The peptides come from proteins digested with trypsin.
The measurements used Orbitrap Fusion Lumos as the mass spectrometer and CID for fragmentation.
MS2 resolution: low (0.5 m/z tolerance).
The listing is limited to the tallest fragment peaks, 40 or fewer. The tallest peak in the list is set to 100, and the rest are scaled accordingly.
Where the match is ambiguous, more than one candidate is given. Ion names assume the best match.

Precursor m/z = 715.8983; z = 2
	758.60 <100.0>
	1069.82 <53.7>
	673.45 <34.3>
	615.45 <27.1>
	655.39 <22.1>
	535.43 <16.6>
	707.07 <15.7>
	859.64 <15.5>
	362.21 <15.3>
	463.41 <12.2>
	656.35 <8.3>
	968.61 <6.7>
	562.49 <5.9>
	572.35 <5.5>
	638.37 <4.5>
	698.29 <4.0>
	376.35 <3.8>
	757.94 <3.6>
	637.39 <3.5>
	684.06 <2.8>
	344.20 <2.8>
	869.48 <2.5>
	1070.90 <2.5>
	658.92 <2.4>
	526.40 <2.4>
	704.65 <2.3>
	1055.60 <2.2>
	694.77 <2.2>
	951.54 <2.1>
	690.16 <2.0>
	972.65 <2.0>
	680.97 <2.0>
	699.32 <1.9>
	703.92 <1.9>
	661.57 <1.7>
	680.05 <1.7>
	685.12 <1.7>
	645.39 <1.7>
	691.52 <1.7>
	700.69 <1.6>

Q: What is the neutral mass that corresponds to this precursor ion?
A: 1429.782 Da, which is the difference m/z − 1.00728 multiplied by 2.

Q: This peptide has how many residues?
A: Residues: 11.

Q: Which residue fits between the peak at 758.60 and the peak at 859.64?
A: gap=101.04; residue=threonine (T); residue mass=101.05

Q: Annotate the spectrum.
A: y1 +K[+229.1629] at 376.35, y2 +S at 463.41, y3 +V at 562.49, y4 +V at 661.57, y5 +P at 758.60, y6 +T at 859.64, y8 +PL at 1069.82, y8^2+ at 535.43, y9^2+ +C[+57.0215] at 615.45, y10^2+ +S at 658.92, b3 +NSC[+57.0215] at 362.21, b5 +PL at 572.35, b6 +T at 673.45, b8 +PV at 869.48, b9 +V at 968.61, b10 +S at 1055.60, y8-H2O^2+ at 526.40, b3-H2O at 344.20, b6-H2O at 655.39, b9-NH3 at 951.54, precursor-H2O^2+ at 707.07, y8 isotope at 1070.90

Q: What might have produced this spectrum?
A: NSC[+57.0215]PLTPVVSK[+229.1629] - 99%